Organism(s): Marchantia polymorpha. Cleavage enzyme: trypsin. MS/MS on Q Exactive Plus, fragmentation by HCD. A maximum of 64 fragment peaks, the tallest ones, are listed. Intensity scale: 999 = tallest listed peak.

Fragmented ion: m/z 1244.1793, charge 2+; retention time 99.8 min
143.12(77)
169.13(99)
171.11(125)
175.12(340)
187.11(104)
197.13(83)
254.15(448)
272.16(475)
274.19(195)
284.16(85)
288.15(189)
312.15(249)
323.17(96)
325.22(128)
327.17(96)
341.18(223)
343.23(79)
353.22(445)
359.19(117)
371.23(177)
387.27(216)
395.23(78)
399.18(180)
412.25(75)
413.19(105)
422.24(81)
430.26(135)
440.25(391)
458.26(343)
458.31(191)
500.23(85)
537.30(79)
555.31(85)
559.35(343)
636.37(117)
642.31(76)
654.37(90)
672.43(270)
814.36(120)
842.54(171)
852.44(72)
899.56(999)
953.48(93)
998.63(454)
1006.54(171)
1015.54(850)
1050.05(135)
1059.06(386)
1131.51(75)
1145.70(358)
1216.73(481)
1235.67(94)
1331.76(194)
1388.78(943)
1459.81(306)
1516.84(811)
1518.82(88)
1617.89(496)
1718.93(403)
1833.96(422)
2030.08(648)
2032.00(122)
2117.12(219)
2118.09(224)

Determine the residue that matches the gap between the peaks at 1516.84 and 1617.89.
Taking the difference yields 101.05, in agreement with threonine (T), residue mass 101.05.

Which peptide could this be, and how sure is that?
* GLTVSPVDTTGAGDAFVGGLLTALVR - 99%

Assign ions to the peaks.
ion	m/z
y1	175.12
y2	274.19
y3	387.27
y4	458.31
y5	559.35
y6	672.43
y8	842.54
y9	899.56
y10	998.63
y11	1145.70
y12	1216.73
y13	1331.76
y14	1388.78
y15	1459.81
y16	1516.84
y17	1617.89
y18	1718.93
y19	1833.96
y21	2030.08
y21++	1015.54
y22	2117.12
y22++	1059.06
b2	171.11
b3	272.16
b4	371.23
b5	458.26
b6	555.31
b7	654.37
y21-H2O++	1006.54
y22-H2O++	1050.05
b3-H2O	254.15
b4-H2O	353.22
b5-H2O	440.25
b6-H2O	537.30
b7-H2O	636.37
b9-H2O	852.44
b10-H2O	953.48
a2	143.12
a4	343.23
a5	430.26
int PV-CO	169.13
int VS	187.11
int PV	197.13
int VSP	284.16
int TVS	288.15
int PVD	312.15
int SPVD	399.18

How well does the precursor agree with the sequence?
From the calculated m/z, 1244.1763, an error of +2.4 ppm follows.

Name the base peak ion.
m/z: 899.56 | Ion: y9 | Description: the last 9 residues (GGLLTALVR), charge 1+